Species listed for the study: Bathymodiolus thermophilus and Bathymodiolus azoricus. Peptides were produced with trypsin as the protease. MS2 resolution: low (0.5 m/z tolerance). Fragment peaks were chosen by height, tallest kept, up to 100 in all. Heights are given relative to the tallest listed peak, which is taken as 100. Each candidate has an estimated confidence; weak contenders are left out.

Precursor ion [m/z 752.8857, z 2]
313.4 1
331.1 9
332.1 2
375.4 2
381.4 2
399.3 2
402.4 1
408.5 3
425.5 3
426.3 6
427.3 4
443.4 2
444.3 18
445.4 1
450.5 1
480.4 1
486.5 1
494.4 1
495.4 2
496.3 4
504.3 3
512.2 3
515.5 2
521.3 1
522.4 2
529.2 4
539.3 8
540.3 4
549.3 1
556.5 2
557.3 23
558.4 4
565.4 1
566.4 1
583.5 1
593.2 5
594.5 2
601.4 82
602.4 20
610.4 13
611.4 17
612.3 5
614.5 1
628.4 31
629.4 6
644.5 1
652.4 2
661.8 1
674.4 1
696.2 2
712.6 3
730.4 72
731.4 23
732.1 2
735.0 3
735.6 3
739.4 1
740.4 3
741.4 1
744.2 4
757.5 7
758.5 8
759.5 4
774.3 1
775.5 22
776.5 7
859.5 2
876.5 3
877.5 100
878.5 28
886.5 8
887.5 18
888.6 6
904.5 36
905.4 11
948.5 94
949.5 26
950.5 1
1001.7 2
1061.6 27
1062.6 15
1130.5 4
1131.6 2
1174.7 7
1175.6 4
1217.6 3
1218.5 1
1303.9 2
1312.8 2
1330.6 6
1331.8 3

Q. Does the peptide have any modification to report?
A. No, there is none to report.

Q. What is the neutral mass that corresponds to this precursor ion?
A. 1503.757 Da, i.e. (m/z − 1.00728) × 2.

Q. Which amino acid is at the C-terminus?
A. The residue is arginine (R).

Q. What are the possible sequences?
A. NSELLAFEPESIR 0.99

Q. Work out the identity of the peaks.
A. 331.1 [b3], 375.4 [y3], 426.3 [b4-18], 444.3 [b4], 445.4 [b4 13C], 504.3 [y4], 539.3 [b5-18], 557.3 [b5], 558.4 [b5 13C], 601.4 [y5], 602.4 [y5 13C], 610.4 [b6-18], 611.4 [b6-17], 612.3 [b6-17 13C], 628.4 [b6], 629.4 [b6 13C], 730.4 [y6], 731.4 [y6 13C], 757.5 [b7-18], 758.5 [b7-17], 759.5 [b7-17 13C], 775.5 [b7], 776.5 [b7 13C], 859.5 [y7-18], 876.5 [a8], 877.5 [y7], 878.5 [y7 13C], 886.5 [b8-18], 887.5 [b8-17], 888.6 [b8-17 13C], 904.5 [b8], 905.4 [b8 13C], 948.5 [y8], 949.5 [y8 13C], 1061.6 [y9], 1062.6 [y9 13C], 1130.5 [b10], 1131.6 [b10 13C], 1174.7 [y10], 1175.6 [y10 13C], 1217.6 [b11], 1218.5 [b11 13C], 1312.8 [b12-18], 1330.6 [b12], 1331.8 [b12 13C]

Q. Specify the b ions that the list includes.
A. b3, b4, b5, b6, b7, b8, b10, b11 and b12.